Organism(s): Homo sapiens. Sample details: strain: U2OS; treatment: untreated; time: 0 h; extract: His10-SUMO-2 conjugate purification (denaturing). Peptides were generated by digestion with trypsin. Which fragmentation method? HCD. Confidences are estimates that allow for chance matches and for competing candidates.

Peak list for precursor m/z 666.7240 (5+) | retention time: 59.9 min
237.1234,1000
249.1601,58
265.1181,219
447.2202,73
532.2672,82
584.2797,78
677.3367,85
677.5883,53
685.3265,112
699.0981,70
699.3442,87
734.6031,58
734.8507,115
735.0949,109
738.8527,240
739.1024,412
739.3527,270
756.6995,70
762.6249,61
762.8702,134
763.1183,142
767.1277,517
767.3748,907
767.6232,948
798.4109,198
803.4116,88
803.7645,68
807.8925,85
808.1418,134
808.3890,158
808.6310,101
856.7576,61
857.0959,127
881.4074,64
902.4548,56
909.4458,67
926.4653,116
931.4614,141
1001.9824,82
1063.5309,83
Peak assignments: 237.1234 (a2) | 265.1181 (b2) | 798.4109 (y7) | 931.4614 (y24 3+) | 857.0959 (y22 3+ 13C) | 926.4653 (y8) | 685.3265 (y6) | 803.4116 (y21 3+) | 1063.5309 (y9) | 532.2672 (y9 2+) | 584.2797 (y5) | 447.2202 (y4) | 909.4458 (y8-NH3) | 856.7576 (y22 3+) | 902.4548 (y23 3+)
Interpretation: TYIC[Carbamidomethyl]SHC[Carbamidomethyl]GESFLDRSVLLQHQLTHGNEK
Posterior probability: 90%
Runners-up: nothing close
Elemental formula: C142H221N43O46S2
Share of listed intensity explained: 33%
Protein match: Zinc finger protein 629 (ZNF629, Q9UEG4)
Residues: 661-688
Species: Homo sapiens
Stretches of unproven order: T1-Y2, I3-C4, G8-Q19, G25-K28